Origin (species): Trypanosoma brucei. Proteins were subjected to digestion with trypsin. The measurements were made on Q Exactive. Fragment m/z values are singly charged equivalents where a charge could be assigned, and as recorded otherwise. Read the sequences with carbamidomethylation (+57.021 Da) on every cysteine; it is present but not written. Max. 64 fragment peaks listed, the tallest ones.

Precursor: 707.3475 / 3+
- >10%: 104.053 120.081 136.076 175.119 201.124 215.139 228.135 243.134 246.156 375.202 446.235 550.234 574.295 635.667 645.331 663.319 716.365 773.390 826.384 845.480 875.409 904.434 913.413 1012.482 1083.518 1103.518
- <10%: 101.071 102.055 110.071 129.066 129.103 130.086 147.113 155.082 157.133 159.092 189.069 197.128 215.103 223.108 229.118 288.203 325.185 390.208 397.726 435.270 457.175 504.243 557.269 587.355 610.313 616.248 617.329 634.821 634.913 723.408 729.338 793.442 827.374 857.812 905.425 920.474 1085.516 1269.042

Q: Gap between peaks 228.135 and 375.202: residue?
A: Gap of 147.067 observed, consistent with residue mass 147.068 for phenylalanine (F).

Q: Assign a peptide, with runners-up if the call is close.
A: LNFLEEELDIMGAAQAEAR
Chance of being right: 0.99

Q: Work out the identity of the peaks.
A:
101.071 imm. Q
102.055 imm. E
104.053 imm. M
120.081 imm. F
129.066 GA internal
175.119 y1
189.069 MG internal
201.124 LD-CO internal
215.139 LE-CO internal
228.135 b2
229.118 LD internal
243.134 LE internal
246.156 y2
375.202 b3
446.235 y4
504.243 NFLE internal
557.269 y5-NH3
574.295 y5
617.329 b5
645.331 y6
716.365 y7
729.338 b6-NH3
773.390 y8
875.409 b7
904.434 y9
1085.516 b9-H2O
1103.518 b9

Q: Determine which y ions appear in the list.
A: y1, y2, y4, y5, y6, y7, y8 and y9.

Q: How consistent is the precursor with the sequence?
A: The calculated m/z comes out at 707.3491, for an error of -2.3 ppm.

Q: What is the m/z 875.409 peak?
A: m/z 875.409 represents b7, namely the first 7 residues (LNFLEEE), charge 1+.

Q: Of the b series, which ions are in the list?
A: b2, b3, b5, b7 and b9.